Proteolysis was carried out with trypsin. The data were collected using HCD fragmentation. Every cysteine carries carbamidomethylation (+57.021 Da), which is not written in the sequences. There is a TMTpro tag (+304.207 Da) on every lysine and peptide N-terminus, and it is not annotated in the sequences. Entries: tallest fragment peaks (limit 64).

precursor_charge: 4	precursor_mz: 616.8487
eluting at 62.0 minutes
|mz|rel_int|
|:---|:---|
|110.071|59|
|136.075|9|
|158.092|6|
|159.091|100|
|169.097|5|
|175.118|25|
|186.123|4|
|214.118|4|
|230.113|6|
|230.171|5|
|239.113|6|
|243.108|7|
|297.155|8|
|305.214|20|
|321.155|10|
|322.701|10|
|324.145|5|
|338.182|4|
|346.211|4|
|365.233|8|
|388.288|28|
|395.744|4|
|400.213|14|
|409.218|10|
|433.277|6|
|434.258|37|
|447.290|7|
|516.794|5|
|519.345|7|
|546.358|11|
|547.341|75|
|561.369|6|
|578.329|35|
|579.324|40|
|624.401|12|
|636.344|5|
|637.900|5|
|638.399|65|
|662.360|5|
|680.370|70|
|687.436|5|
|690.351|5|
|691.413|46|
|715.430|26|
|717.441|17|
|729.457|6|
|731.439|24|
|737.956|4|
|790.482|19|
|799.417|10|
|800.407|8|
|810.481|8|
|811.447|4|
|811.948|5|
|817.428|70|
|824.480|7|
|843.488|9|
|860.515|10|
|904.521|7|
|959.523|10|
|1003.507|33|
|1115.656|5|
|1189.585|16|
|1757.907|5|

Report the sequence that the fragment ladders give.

Precursor: m/z 616.8487; charge: 4+; neutral mass: 2463.366 Da.

Take water plus a proton (19.018) as the start and read the y series from the C-terminus:
y1 175.118: +156.100 = R
y2 338.182: +163.064 = Y
y 579.324: +241.142 = a gap consistent with L/I + Q
y 680.370: +101.046 = T
y 817.428: +137.058 = H
y 1003.507: +186.079 = W
y 1189.585: +186.078 = W
The whole peptide (MH+) lies 1274.79 above the last y ion, matching an unread stretch

Reading the b ions from the N-terminus, with a proton (1.007) as the start:
b1 434.258: +433.251 = E with the terminal +304.21
b2 547.341: +113.083 = L/I
b4 715.430: +168.089 = a gap consistent with A + P
b5 843.488: +128.058 = Q

Joining the ladders at b 843.488 and y 1189.585: 432.31 = K(+304.21)

What the steps support is EL<168.089>QKWWHT<241.142>YR; they leave the rest open. Leu and Ile weigh the same, so both are written L.

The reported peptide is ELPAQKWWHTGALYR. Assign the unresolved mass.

PA accounts for the 168.089 gap (calc. 168.090).
GAL accounts for the 241.142 gap (calc. 241.143).
The whole peptide comes to 2463.367 Da, against 2463.366 measured.

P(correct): 0.99
Labelled peaks: 159.091 = W immonium | 547.341 = b2 | 817.428 = y7 | 680.370 = y6 | 638.399 = b6^2+ | 110.071 = H immonium | 579.324 = y5 | 434.258 = b1 | 1003.507 = y8 | 715.430 = b4 | 175.118 = y1 | 731.439 = b7^2+ | 305.214 = whole tag | 1189.585 = y9 | 400.213 = y7-H2O^2+ | 409.218 = y7^2+ | 799.417 = y7-H2O | 959.523 = y13^2+ | 321.155 = y2-NH3 | 843.488 = b5 | 136.075 = Y immonium | 297.155 = PAQ internal | 800.407 = y7-NH3 | 519.345 = a2 | 824.480 = b8^2+ | 561.369 = QK internal | 729.457 = PAQK internal | 158.092 = y1-NH3 | 239.113 = HT internal | 230.113 = TGA internal | 324.145 = WH internal | 169.097 = PA internal | 687.436 = a4 | 662.360 = y6-H2O | 811.948 = y10^2+ isotope | 338.182 = y2 | 811.447 = y10^2+